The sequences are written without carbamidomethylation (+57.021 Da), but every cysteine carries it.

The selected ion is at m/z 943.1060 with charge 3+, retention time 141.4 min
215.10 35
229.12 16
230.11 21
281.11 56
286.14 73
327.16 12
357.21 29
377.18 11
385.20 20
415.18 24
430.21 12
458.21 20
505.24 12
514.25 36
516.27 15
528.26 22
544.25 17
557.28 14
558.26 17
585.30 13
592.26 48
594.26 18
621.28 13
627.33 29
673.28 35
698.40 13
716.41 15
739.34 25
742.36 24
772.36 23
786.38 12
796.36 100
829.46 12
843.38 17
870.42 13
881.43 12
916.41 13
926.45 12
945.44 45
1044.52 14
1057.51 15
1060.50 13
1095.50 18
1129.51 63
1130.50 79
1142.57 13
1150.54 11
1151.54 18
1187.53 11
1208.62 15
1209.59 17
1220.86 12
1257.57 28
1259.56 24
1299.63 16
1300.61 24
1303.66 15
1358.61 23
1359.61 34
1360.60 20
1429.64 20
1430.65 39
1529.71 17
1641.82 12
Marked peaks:
y3 +SDR	377.18
y4 +Q	505.24
y5 +S	592.26
y6 +F	739.34
y7 +G	796.36
y9 +WF	1129.51
y10 +Q	1257.57
y11 +T	1358.61
y12 +A	1429.64
b2 +VD	215.10
b3 +A	286.14
b4 +V	385.20
b5 +E	514.25
b6 +I	627.33
b7 +D	742.36
b9 +PS	926.45
b10 +M	1057.51
b12 +LE	1299.63
a4	357.21
internal-DAVE	415.18
internal-PSMLE	558.26
y9 13C	1130.50
y11 13C	1359.61
Best hit: VDAVEIDPSMLEVATQWFGFSQSDR
Match probability: 99%
Could also be: none
PTMs: none; Elemental formula: C125H187N31O42S; Cleavages seen: 18 of 24; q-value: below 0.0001; Source protein: eEF1A lysine and N-terminal methyltransferase (Mettl13, G3GZJ7); Protein positions: 521-545; Neutral mass: 2826.296 Da

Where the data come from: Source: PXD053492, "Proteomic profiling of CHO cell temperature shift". Species: Cricetulus griseus. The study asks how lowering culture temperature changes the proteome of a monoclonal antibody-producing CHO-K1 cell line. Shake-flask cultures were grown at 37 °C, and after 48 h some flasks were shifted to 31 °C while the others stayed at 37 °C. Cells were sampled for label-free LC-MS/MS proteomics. Experimental condition: strain: CHO-K1 (monoclonal antibody producing); material: cells; medium: SFM-II; treatment: temperature shift to 31 °C. The protease here was trypsin. Acquired on Orbitrap Eclipse with HCD.